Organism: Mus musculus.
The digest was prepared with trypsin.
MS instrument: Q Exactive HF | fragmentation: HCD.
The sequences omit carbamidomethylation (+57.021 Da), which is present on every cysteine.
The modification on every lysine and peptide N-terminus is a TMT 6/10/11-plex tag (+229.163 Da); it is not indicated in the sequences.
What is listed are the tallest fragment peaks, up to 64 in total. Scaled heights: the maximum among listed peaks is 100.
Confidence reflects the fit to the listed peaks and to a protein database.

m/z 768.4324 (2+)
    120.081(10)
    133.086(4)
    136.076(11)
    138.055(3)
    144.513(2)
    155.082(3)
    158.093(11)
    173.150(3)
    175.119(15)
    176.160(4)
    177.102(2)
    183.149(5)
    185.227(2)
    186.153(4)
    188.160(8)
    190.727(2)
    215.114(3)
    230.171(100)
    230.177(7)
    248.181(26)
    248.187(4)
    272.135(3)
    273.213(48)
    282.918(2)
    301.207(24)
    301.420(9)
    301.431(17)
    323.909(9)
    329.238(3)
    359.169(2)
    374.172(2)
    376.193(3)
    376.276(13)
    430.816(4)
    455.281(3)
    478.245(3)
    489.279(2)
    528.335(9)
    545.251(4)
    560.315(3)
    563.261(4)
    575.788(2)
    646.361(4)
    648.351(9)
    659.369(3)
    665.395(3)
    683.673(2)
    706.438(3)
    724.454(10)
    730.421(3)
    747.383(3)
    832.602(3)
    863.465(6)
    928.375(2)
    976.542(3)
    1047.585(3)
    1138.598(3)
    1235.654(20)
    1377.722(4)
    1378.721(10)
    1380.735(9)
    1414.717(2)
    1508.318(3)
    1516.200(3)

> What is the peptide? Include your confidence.
APGFGFGIAISGGR
Reliability: near certain, 99%

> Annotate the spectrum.
120.081,immonium F
158.093,y1-NH3+
175.119,y1+
215.114,y2-NH3+
230.171,intact tag
272.135,y3-NH3+
273.213,a1+
301.207,b1+
359.169,y4-NH3+
376.193,y4+
455.281,b3+
489.279,y5+
560.315,y6+
563.261,PGFGFG internal
659.369,b5+
730.421,y8+
863.465,b7+
976.542,b8+
1047.585,b9+
1138.598,y12+
1235.654,y13+

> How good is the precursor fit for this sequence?
Error in ppm: +2.8 (calculated m/z 768.4302).